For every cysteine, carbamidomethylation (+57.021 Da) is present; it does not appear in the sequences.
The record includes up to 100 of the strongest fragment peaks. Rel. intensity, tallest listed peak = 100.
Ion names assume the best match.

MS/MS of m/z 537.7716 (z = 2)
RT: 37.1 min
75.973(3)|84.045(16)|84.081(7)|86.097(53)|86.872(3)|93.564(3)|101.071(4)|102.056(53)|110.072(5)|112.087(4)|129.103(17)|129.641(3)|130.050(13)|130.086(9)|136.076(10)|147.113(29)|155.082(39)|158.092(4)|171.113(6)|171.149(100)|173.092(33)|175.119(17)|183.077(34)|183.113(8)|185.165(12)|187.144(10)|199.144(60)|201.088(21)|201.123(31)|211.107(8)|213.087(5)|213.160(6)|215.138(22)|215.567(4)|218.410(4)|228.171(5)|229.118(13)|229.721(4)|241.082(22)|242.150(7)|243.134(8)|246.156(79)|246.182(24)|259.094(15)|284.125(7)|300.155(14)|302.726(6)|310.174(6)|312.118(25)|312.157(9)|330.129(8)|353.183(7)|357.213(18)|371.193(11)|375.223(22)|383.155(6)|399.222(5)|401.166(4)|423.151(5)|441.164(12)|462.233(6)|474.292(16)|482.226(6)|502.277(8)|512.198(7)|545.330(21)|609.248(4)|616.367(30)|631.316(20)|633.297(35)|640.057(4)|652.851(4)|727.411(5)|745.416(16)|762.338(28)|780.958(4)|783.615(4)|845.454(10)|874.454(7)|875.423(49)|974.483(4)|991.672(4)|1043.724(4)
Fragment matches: 102.06 = a1+, 183.08 = b2-H2O+, 173.09 = a2+, 616.37 = y6+, 147.11 = y1+, 312.12 = b3-H2O+, 246.18 = y2+, 375.22 = y3+, 201.09 = b2+, 545.33 = y5+, 357.21 = y3-H2O+, 129.10 = y1-H2O+, 745.42 = y7+, 84.05 = Imm-E-H2O, 474.29 = y4+, 300.16 = int. AVE, 441.16 = b4-H2O+, 371.19 = int. EAAV, 130.09 = y1-NH3+, 330.13 = b3+, 242.15 = int. AAV, 874.45 = y8+, 512.20 = b5-H2O+, 84.08 = Imm-K-NH3, 228.17 = y2-H2O+, 399.22 = int. AVEV, 401.17 = int. AEEA
Leading candidate: EAEEAAVEVK, 99%
Chemical formula: C45H75N11O19; Precursor error: +4.3 ppm; Cleavages seen: 8 of 9; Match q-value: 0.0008; Protein: Nucleolar protein 56 (nol-56, Q21276); Protein positions: 429-438; Neutral mass: 1073.529 Da; Order taken from the database: E1-A2

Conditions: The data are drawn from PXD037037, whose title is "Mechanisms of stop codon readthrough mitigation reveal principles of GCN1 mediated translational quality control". The study's record names Caenorhabditis elegans and Homo sapiens. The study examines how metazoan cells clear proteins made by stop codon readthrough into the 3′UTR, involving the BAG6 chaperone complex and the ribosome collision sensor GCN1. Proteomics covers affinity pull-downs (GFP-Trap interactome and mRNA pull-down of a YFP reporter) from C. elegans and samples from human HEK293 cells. Proteolysis was carried out with trypsin. The mass spectrometer used was Q Exactive HF, with HCD as the fragmentation method.